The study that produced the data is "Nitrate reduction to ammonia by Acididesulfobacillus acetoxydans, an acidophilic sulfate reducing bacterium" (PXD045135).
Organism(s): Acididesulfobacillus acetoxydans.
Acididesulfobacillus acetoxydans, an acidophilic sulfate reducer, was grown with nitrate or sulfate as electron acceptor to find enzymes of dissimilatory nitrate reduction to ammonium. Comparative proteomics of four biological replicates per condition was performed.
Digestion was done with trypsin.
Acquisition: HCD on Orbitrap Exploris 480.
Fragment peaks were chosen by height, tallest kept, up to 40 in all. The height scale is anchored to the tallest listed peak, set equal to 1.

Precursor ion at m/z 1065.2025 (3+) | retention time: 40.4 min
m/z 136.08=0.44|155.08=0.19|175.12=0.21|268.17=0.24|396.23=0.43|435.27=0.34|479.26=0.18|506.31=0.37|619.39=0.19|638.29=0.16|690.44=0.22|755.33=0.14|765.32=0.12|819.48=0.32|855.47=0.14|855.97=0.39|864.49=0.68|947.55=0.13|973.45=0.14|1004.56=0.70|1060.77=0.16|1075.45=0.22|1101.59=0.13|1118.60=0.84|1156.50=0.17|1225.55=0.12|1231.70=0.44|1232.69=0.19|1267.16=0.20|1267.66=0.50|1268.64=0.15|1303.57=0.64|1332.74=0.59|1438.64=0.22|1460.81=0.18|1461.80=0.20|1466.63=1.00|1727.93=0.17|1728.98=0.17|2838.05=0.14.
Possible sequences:
- LYDPEHSQADFYPGLQTLNGQEALAFIR [99%]
Precursor error: +10.7 ppm
Explained intensity: 81%
Bonds covered: 16 of 27
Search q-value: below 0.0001
Protein match: Cell envelope-related function transcriptional attenuator common domain protein (DEACI_2818, A0A8S0VXY1)
Peak assignments:
136.08	immonium Y
155.08	int(PG)
175.12	y1
268.17	int(PGL)
396.23	int(PGLQ)
435.27	y3
506.31	y4
619.39	y5
690.44	y6
755.33	b6
819.48	y7
855.47	y16-H2O++
855.97	y16-NH3++
864.49	y16++
947.55	y8
973.45	b17-NH3++
1004.56	y9
1101.59	y10-NH3
1118.60	y10
1156.50	b10
1231.70	y11
1303.57	b11
1332.74	y12
1438.64	a12
1460.81	y13
1461.80	y13 isotope
1466.63	b12
1727.93	y16